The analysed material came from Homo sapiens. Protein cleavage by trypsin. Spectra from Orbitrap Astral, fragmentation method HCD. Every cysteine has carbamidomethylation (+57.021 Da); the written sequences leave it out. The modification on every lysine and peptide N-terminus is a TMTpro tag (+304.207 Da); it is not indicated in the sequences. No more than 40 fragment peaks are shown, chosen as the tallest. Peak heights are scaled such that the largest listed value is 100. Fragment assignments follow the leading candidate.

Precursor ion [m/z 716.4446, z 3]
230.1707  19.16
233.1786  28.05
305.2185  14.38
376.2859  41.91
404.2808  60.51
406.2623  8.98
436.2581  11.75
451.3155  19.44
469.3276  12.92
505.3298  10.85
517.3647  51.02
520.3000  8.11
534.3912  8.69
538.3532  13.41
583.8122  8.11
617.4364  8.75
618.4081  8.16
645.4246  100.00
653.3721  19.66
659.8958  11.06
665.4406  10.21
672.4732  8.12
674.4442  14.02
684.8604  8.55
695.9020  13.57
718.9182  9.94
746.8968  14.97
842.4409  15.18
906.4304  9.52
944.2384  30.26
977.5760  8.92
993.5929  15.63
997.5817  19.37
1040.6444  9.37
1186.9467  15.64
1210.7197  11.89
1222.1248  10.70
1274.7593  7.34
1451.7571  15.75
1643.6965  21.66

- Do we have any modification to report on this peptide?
  Nope.

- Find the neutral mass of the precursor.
  M = (m/z − 1.00728) × 3 = 2146.312 Da.

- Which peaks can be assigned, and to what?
  451.3155: y1
538.3532: y2
653.3721: y3
1210.7197: y8
406.2623: b1
505.3298: b2
469.3276: b3++
674.4442: b7++
665.4406: b7-H2O++

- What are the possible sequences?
  TVKPLSLFDSK, probability 0.99

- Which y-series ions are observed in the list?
  y1, y2, y3 and y8.